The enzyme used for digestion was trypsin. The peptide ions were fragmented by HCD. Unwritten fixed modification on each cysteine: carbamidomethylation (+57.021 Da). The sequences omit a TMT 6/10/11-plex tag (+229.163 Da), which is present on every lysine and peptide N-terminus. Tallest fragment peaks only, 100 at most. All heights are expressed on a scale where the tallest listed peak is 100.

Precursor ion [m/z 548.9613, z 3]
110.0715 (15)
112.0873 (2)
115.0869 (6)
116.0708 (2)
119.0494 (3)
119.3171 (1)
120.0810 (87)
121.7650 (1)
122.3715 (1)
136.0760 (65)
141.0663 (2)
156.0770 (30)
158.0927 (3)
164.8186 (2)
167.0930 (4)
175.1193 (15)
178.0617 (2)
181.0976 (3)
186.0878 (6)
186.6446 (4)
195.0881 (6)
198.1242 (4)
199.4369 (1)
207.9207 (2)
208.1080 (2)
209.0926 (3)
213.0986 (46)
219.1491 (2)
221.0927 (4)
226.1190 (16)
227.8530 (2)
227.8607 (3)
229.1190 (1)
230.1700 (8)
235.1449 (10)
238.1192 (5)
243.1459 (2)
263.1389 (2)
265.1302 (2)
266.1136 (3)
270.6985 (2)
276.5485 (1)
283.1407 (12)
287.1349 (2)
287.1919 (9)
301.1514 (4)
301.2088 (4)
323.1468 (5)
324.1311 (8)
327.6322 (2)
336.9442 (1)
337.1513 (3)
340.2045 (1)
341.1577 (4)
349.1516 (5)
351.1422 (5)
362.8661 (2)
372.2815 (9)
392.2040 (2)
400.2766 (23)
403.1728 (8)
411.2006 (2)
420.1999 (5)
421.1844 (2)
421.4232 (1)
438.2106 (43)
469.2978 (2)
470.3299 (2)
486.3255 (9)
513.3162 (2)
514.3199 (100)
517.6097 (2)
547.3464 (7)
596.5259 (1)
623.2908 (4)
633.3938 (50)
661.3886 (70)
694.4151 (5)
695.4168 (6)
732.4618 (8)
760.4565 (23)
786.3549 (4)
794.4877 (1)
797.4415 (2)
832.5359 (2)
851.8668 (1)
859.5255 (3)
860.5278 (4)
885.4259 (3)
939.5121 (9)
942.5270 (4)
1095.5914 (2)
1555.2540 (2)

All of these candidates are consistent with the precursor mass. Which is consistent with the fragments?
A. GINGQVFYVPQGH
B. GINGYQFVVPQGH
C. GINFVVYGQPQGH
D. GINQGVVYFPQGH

Pick C, GINFVVYGQPQGH. Matched b and y ions per candidate: 7 for A, 8 for B, 13 for C and 7 for D.

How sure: near certain
Identified fragments: 156.0770 is y1 +H; 213.0986 is y2 +G; 341.1577 is y3 +Q; 438.2106 is y4 +P; 623.2908 is y6 +GQ; 786.3549 is y7 +Y; 885.4259 is y8 +V; 287.1919 is b1 +G; 400.2766 is b2 +I; 514.3199 is b3 +N; 661.3886 is b4 +F; 760.4565 is b5 +V; 859.5255 is b6 +V; 195.0881 is y2-H2O; 323.1468 is y3-H2O; 324.1311 is y3-NH3; 420.1999 is y4-H2O; 421.1844 is y4-NH3; 372.2815 is a2; 486.3255 is a3; 633.3938 is a4; 732.4618 is a5; 158.0927 is internal-GQ-CO; 186.0878 is internal-GQ; 198.1242 is internal-QP-CO; 221.0927 is internal-YG; 226.1190 is internal-QP; 235.1449 is internal-VY-CO; 263.1389 is internal-VY; 283.1407 is internal-GQP; 349.1516 is internal-YGQ; 411.2006 is internal-GQPQ; 110.0715 is Imm-H; 120.0810 is Imm-F; 136.0760 is Imm-Y; 230.1700 is tag ion